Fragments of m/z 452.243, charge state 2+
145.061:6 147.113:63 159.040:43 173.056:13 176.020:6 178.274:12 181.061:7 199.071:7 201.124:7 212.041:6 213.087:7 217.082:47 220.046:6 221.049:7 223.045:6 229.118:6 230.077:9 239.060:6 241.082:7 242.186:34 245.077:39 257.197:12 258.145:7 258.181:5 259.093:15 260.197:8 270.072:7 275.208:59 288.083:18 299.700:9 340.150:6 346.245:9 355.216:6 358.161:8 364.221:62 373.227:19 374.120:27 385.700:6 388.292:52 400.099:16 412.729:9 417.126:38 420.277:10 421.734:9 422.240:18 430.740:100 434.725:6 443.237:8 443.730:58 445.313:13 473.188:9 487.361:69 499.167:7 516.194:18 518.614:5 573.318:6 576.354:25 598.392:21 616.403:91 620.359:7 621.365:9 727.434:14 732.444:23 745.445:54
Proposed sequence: [+43.0058]-DEEVLKK (90%)
Modified residues: carbamylation on the N-terminus; Molecular formula: C38H66N10O15; Calculated mass: 902.4709 Da; Bond coverage: 6 of 6; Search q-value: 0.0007; Measured neutral mass: 902.471 Da
Fragment annotation: {"616.403": "y5", "487.361": "y4", "147.113": "y1", "364.221": "y6-H2O++", "275.208": "y2", "443.730": "p-NH3++", "745.445": "y6", "388.292": "y3", "159.040": "b1", "417.126": "b3", "242.186": "int LK", "598.392": "y5-H2O", "373.227": "y6++", "516.194": "b4", "288.083": "b2", "259.093": "int EE", "727.434": "y6-H2O", "257.197": "y2-H2O", "299.700": "y5-H2O++", "358.161": "int EEV", "443.237": "p-H2O++", "270.072": "b2-H2O", "241.082": "int EE-H2O", "201.124": "int EV-CO", "229.118": "int EV", "340.150": "int EEV-H2O", "258.181": "y2-NH3"}

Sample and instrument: Species listed for the study: Homo sapiens and Mus musculus. Proteins were cut into peptides with trypsin. Instrument and fragmentation method: Orbitrap Fusion Lumos, HCD.